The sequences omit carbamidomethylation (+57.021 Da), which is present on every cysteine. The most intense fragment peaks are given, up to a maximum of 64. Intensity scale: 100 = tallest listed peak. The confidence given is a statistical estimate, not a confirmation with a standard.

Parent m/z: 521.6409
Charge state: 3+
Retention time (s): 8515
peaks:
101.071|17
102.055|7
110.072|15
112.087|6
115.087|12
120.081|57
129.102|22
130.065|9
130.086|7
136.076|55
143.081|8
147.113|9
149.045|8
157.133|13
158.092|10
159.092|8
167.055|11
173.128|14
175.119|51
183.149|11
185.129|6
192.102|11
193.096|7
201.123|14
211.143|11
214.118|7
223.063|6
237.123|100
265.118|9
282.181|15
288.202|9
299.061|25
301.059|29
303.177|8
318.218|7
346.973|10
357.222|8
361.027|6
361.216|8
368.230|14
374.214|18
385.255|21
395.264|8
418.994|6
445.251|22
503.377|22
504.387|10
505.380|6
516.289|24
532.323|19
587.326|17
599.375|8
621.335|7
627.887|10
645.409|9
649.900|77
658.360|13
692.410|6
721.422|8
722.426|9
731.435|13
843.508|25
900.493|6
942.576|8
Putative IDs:
- TYTVRVPTIFPLR - 99%
Elemental formula: C74H119N19O18
Calculated monoisotopic mass: 1561.8980 Da
Precursor error: +1.8 ppm
Protein match: THAP domain-containing protein 11 (THAP11, Q96EK4)
Residues: 71-83
Organism: Homo sapiens
Observed mass: 1561.901 Da
Annotated peaks:
175.119,y1
288.202,y2
385.255,y3
532.323,y4
645.409,y5
843.508,y7
942.576,y8
599.375,y10^2
649.900,y11^2
731.435,y12^2
265.118,b2
621.335,b5
158.092,y1-NH3
368.230,y3-NH3
722.426,y12-H2O^2
900.493,b8-H2O
237.123,a2
173.128,internal TV-CO
183.149,internal PL-CO
201.123,internal TV
211.143,internal PL
357.222,internal TVR
112.087,immonium R-NH3
120.081,immonium F
136.076,immonium Y

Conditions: Sample organism: Homo sapiens. Sample conditions: material: peripheral blood mononuclear cells; treatment: untreated control; extract: nuclear proteins; method: Q Exactive LC-MS/MS. Peptides were generated by digestion with trypsin. Fragment ions were generated by HCD.